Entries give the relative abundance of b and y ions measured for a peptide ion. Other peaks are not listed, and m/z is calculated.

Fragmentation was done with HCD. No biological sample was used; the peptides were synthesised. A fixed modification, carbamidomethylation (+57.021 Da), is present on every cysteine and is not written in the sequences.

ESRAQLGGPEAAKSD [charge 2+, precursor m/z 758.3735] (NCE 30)
-----
#1 349.172 (47) = y3
#2 373.183 (5) = b3
#3 420.209 (20) = y4
#4 491.246 (15) = y5
#5 513.254 (18) = b10++
#6 548.773 (31) = b11++
#7 572.279 (16) = b5
#8 584.291 (11) = b12++
#9 648.339 (15) = b13++
#10 685.363 (28) = b6
#11 691.855 (69) = b14++
#12 693.852 (26) = y14++
#13 717.341 (7) = y7
#14 742.384 (18) = b7
#15 799.406 (24) = b8
#16 831.384 (12) = y9
#17 896.458 (5) = b9
#18 1025.501 (34) = b10
#19 1096.538 (41) = b11
#20 1167.575 (100) = b12
-----

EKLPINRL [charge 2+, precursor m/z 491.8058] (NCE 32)
-----
#1 132.102 (2) = y1
#2 258.145 (9) = b2
#3 306.695 (8) = y5++
#4 363.237 (1) = y6++
#5 371.229 (25) = b3
#6 402.246 (4) = y3
#7 427.285 (1) = y7++
#8 515.330 (4) = y4
#9 612.383 (100) = y5
#10 725.467 (27) = y6
-----

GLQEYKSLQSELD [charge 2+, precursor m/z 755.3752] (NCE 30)
-----
#1 134.045 (12) = y1
#2 171.113 (26) = b2
#3 247.129 (100) = y2
#4 299.171 (37) = b3
#5 376.171 (6) = y3
#6 428.214 (34) = b4
#7 460.248 (5) = b8++
#8 463.203 (10) = y4
#9 524.277 (16) = b9++
#10 567.793 (6) = b10++
#11 591.277 (28) = b5
#12 719.372 (7) = b6
#13 806.404 (17) = b7
#14 919.473 (44) = y8
#15 1047.547 (36) = b9
#16 1082.536 (25) = y9
#17 1134.579 (15) = b10
#18 1211.579 (20) = y10
#19 1263.622 (54) = b11
#20 1339.638 (4) = y11
-----

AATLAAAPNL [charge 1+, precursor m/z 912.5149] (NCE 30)
-----
#1 143.081 (4) = b2
#2 244.129 (13) = b3
#3 246.145 (14) = y2
#4 343.198 (100) = y3
#5 357.213 (20) = b4
#6 414.235 (35) = y4
#7 428.250 (36) = b5
#8 499.287 (52) = b6
#9 570.325 (15) = b7
-----

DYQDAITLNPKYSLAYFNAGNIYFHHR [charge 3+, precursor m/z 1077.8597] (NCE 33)
-----
#1 175.119 (85) = y1
#2 279.098 (47) = b2
#3 312.178 (78) = y2
#4 407.156 (50) = b3
#5 449.237 (65) = y3
#6 522.183 (68) = b4
#7 522.262 (16) = y8++
#8 593.220 (100) = b5
#9 596.305 (65) = y4
#10 614.802 (7) = y10++
#11 706.304 (21) = b6
#12 759.369 (88) = y5
#13 807.352 (13) = b7
#14 872.453 (28) = y6
#15 905.445 (9) = y15++
#16 920.436 (7) = b8
#17 986.495 (22) = y7
#18 1043.517 (99) = y8
#19 1099.550 (13) = y18++
#20 1114.554 (56) = y9
#21 1228.597 (65) = y10
#22 1375.665 (43) = y11
#23 1538.729 (31) = y12
#24 1609.766 (22) = y13
#25 1809.882 (7) = y15
#26 1972.945 (9) = y16
-----

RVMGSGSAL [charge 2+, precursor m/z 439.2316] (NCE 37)
-----
#1 132.102 (100) = y1
#2 203.139 (28) = y2
#3 256.177 (9) = b2
#4 266.139 (2) = b5++
#5 387.217 (15) = b3
#6 444.239 (24) = b4
#7 531.271 (20) = b5
#8 588.292 (46) = b6
#9 675.324 (82) = b7
#10 746.361 (28) = b8
-----